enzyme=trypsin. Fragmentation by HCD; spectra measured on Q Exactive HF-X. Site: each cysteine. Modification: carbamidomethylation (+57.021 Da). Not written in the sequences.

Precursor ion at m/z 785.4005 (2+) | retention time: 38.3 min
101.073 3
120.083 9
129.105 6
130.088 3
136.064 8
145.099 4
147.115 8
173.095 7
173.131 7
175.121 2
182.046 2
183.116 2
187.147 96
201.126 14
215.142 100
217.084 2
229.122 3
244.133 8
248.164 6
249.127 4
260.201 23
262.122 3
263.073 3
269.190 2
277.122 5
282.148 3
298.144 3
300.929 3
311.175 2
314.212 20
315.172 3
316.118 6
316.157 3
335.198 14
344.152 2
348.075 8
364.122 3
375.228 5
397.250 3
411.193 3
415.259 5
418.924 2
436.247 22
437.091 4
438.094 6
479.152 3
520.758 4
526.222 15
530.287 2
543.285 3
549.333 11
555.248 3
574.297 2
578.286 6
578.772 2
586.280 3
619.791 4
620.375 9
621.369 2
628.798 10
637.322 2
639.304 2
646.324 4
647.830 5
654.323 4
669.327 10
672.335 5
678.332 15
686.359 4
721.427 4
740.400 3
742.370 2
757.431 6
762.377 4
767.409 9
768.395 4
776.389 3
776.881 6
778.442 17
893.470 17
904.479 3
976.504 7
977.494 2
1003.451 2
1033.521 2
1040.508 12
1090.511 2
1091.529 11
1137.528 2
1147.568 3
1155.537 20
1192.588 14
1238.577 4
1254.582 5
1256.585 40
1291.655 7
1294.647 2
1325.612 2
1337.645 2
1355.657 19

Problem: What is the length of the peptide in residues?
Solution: Residues: 15.

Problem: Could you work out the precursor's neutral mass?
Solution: With 1.00728 as the proton mass, (m/z − 1.00728) × 2 = 1568.786 Da.

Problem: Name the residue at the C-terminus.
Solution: Lysine, i.e. K.

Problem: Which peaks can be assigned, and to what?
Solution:
- y1, 147.115
- y2, 248.164
- y3, 335.198
- y4, 436.247
- y5, 549.333
- y6, 620.375
- y8, 778.442
- y9, 893.470
- y10, 1040.508
- y10^2+, 520.758
- y11, 1155.537
- y12, 1256.585
- y12^2+, 628.798
- y13, 1355.657
- y13^2+, 678.332
- b2, 215.142
- b3, 314.212
- b4, 415.259
- b5, 530.287
- y1-H2O, 129.105
- y1-NH3, 130.088
- y10-CH4SO, 976.504
- y11-H2O, 1137.528
- y12-CH4SO, 1192.588
- y12-H2O, 1238.577
- y12-H2O^2+, 619.791
- y13-CH4SO, 1291.655
- y13-H2O, 1337.645
- y13-H2O^2+, 669.327
- b4-H2O, 397.250
- b10-H2O, 1003.451
- a2, 187.147
- parent-H2O^2+, 776.389
- parent-NH3^2+, 776.881
- TA-CO internal, 145.099
- TA internal, 173.095
- VT-CO internal, 173.131
- VT-H2O internal, 183.116
- VT internal, 201.126
- TD internal, 217.084
- DM(ox) internal, 263.073
- VTD-H2O internal, 298.144
- VTD internal, 316.157
- TDM(ox) internal, 364.122
- TDM(ox)D internal, 479.152

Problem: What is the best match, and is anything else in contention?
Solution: TIVTDM(ox)DGTALTSTK
Certainty: firm

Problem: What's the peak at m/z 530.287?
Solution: m/z 530.287 is assigned as b5, that is, the first 5 residues (TIVTD), charge 1+.

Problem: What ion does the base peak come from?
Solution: The peak at m/z 215.142 comes from b2, that is, the first 2 residues (TI), charge 1+.

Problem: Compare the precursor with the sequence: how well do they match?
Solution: The theoretical value, m/z 785.3875, yields a relative error of +16.6 ppm.

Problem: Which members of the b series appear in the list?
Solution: b2, b3, b4 and b5.